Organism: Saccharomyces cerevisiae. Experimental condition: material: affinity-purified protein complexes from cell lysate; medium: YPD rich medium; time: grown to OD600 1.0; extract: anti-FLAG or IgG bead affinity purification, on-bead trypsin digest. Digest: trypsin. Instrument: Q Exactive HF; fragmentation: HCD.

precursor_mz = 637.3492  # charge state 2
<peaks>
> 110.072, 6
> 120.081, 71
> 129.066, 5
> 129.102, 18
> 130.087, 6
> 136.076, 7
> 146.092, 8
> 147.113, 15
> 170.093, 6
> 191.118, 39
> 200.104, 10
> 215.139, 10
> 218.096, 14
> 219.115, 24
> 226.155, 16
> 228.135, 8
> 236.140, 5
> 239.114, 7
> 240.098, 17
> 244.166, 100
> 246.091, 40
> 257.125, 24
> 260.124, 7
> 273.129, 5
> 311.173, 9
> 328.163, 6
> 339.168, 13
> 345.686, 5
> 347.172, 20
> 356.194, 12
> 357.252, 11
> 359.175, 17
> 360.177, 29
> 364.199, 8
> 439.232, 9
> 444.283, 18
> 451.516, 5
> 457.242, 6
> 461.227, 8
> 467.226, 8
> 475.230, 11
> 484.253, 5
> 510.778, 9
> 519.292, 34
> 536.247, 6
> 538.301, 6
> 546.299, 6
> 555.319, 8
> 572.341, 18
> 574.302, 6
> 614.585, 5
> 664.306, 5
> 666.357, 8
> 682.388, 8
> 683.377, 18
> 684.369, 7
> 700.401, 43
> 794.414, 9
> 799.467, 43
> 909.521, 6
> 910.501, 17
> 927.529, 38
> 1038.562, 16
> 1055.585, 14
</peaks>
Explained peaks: 147.113 -> y1 | 244.166 -> y2 | 357.252 -> y3 | 444.283 -> y4 | 572.341 -> y5 | 700.401 -> y6 | 799.467 -> y7 | 927.529 -> y8 | 1055.585 -> y9 | 219.115 -> b2 | 347.172 -> b3 | 475.230 -> b4 | 574.302 -> b5 | 129.102 -> y1-H2O | 130.087 -> y1-NH3 | 226.155 -> y2-H2O | 555.319 -> y5-NH3 | 682.388 -> y6-H2O | 683.377 -> y6-NH3 | 909.521 -> y8-H2O | 910.501 -> y8-NH3 | 1038.562 -> y9-NH3 | 519.292 -> y9-H2O(2+) | 191.118 -> a2 | 200.104 -> int AQ | 228.135 -> int QV | 257.125 -> int QQ | 328.163 -> int AQQ | 356.194 -> int QQV | 457.242 -> int QQSL | 484.253 -> int QQVQ | 120.081 -> imm. F
Proposed sequence: FAQQVQQSLPK, probability 99%
Error: +1.0 ppm | Share of listed intensity explained: 69% | Backbone bonds with an ion: 9 of 10 | Neutral mass: 1272.684 Da | Cleavage: one end was not made by the enzyme